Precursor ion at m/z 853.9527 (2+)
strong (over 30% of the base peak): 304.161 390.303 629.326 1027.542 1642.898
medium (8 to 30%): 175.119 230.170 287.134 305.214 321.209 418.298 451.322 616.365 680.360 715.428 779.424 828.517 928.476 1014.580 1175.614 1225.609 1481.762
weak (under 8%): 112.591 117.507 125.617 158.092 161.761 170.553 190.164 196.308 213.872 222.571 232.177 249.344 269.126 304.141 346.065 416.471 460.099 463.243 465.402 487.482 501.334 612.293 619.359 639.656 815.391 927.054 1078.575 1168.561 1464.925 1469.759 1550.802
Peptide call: (tmtpro)-IM(ox)N(deam)VIGEPIDER, probability 0.99
Modified residues: a TMTpro tag on the N-terminus, oxidation on M2 and deamidation on N3
Molecular formula: C67[13C]7H124N16[15N]2O25S
Calculated mass: 1705.8881 Da
Mass error: +1.6 ppm
Share of listed intensity explained: 59%
Cleavages seen: 7 of 11
Protein match: ATP synthase F(1) complex catalytic subunit beta, mitochondrial (Atp5f1b, P56480)
Residues: 144-155
Protein's organism: Mus musculus
Order taken from the database: M2-N3, G6-E7, P8-D10
Annotation: 304.161 -> y2, 1027.542 -> y9, 390.303 -> a1, 629.326 -> y5, 175.119 -> y1, 418.298 -> b1, 1225.609 -> y11-CH4SO, 616.365 -> b3-CH4SO, 305.214 -> whole tag, 1014.580 -> b7-CH4SO, 928.476 -> y8, 680.360 -> b3, 287.134 -> y2-NH3, 715.428 -> b4-CH4SO, 779.424 -> b4, 828.517 -> b5-CH4SO, 1078.575 -> b7, 815.391 -> y7, 612.293 -> y5-NH3, 501.334 -> b2-CH4SO, 158.092 -> y1-NH3

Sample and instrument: The sample under study is from Mus musculus. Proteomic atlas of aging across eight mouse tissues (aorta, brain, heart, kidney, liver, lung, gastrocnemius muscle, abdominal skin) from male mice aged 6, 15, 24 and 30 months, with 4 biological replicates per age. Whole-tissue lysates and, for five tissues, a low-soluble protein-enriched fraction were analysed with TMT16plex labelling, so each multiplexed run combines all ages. Recorded for this sample: strain: C57BL/6J; genotype: wild type; mixed in run: ages 6, 15, 24 and 30 months. Proteolysis was carried out with trypsin. The mass spectrometer was Orbitrap Fusion Lumos.